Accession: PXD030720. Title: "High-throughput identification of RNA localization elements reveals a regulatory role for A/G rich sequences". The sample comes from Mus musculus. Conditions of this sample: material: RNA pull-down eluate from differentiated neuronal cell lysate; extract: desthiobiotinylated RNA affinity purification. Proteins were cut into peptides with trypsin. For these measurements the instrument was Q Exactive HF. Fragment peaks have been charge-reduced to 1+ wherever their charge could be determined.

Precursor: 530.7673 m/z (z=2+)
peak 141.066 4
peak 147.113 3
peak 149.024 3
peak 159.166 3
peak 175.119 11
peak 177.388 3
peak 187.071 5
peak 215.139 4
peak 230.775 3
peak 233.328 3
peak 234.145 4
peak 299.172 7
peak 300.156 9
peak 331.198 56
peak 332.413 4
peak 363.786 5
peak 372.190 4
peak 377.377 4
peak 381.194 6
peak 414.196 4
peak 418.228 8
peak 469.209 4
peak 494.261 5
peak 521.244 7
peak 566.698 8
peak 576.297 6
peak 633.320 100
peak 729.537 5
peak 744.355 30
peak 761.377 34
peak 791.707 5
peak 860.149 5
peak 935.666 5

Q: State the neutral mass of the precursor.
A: 1059.520 Da, i.e. (m/z − 1.00728) × 2.

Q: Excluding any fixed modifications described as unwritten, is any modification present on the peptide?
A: Modifications to report: none.

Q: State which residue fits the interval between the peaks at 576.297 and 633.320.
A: A residue mass of 57.021, that of glycine (G), matches the observed gap of 57.023.

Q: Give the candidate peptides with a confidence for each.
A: ADLQGSASPSK, high, 99%

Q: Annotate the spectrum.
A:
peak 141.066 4 unknown
peak 147.113 3 y1
peak 149.024 3 unknown
peak 159.166 3 unknown
peak 175.119 11 unknown
peak 177.388 3 unknown
peak 187.071 5 b2
peak 215.139 4 unknown
peak 230.775 3 unknown
peak 233.328 3 unknown
peak 234.145 4 y2
peak 299.172 7 int. LQG
peak 300.156 9 b3
peak 331.198 56 y3
peak 332.413 4 unknown
peak 363.786 5 unknown
peak 372.190 4 y8-H2O 2+
peak 377.377 4 unknown
peak 381.194 6 y8 2+
peak 414.196 4 int. DLQG
peak 418.228 8 y4
peak 469.209 4 unknown
peak 494.261 5 unknown
peak 521.244 7 unknown
peak 566.698 8 unknown
peak 576.297 6 y6
peak 633.320 100 y7
peak 729.537 5 unknown
peak 744.355 30 y8-NH3
peak 761.377 34 y8
peak 791.707 5 unknown
peak 860.149 5 unknown
peak 935.666 5 unknown

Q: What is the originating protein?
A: Phosphofurin acidic cluster sorting protein 1 (Pacs1, Q8K212), residues 486 to 496.

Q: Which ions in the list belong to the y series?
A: y1, y2, y3, y4, y6, y7 and y8.